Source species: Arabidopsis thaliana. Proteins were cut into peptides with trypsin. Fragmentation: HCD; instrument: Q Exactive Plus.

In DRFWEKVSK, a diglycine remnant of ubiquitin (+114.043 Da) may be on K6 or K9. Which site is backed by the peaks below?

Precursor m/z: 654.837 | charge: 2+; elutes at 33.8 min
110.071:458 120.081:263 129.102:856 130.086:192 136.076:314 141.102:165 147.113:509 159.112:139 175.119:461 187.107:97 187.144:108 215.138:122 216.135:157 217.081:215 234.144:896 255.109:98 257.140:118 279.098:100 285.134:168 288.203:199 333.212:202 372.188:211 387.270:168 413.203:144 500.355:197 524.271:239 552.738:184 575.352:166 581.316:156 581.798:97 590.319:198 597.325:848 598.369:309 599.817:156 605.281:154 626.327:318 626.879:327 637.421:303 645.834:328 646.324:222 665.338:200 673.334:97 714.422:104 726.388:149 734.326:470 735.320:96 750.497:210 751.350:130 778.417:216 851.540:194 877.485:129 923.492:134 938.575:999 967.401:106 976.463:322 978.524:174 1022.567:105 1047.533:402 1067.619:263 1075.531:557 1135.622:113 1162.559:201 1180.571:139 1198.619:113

y1 at 147.113, y2 at 234.144 and b7 at 1075.531 will fit K6 but will not fit K9. Assigned site K6: DRFWEK[GG]VSK.

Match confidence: confident, 99%
Annotation: 120.08 F immonium; 129.10 y1-H2O; 130.09 y1-NH3; 147.11 y1; 216.14 y2-H2O; 234.14 y2; 255.11 b2-NH3; 333.21 y3; 575.35 y4; 597.33 y8^2+; 605.28 b4; 645.83 prec-H2O^2+; 646.32 prec-NH3^2+; 734.33 b5; 976.46 b6; 1047.53 a7; 1075.53 b7; 1162.56 b8